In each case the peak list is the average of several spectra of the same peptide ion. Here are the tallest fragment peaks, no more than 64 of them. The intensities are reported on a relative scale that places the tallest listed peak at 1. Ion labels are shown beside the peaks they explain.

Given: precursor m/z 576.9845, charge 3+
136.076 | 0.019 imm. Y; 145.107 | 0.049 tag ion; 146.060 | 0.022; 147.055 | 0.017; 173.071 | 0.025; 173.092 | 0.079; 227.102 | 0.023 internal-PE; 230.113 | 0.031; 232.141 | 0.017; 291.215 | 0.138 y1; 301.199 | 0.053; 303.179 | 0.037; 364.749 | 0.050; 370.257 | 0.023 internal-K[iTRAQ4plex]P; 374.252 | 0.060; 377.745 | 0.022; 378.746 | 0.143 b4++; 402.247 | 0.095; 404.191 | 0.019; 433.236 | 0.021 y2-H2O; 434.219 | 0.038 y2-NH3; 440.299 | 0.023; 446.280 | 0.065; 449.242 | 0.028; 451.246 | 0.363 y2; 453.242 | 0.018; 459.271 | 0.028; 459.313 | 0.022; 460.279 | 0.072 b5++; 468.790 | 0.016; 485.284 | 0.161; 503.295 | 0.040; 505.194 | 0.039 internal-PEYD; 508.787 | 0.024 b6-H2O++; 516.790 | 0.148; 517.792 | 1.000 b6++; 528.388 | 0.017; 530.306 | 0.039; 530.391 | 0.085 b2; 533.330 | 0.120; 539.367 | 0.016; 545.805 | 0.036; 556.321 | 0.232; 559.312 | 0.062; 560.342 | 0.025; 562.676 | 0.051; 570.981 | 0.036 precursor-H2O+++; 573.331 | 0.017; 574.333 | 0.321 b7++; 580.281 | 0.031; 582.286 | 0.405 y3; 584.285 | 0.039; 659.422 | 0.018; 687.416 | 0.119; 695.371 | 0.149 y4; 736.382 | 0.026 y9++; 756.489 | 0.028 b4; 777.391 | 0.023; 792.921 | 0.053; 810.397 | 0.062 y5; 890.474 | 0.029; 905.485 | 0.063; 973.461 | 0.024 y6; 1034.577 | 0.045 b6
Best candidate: [iTRAQ4plex]-LK[iTRAQ4plex]PEYDIMC[Carbamidomethyl]K[iTRAQ4plex]
Confidence: 99%
Mods: an iTRAQ 4-plex tag on the N-terminus, an iTRAQ 4-plex tag on K2, carbamidomethylation on C9 and an iTRAQ 4-plex tag on K10
Calculated monoisotopic mass: 1727.9316 Da
Order taken from the database: P3-E4

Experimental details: The sample material stems from Plasmodium falciparum. MS/MS fragmentation: HCD.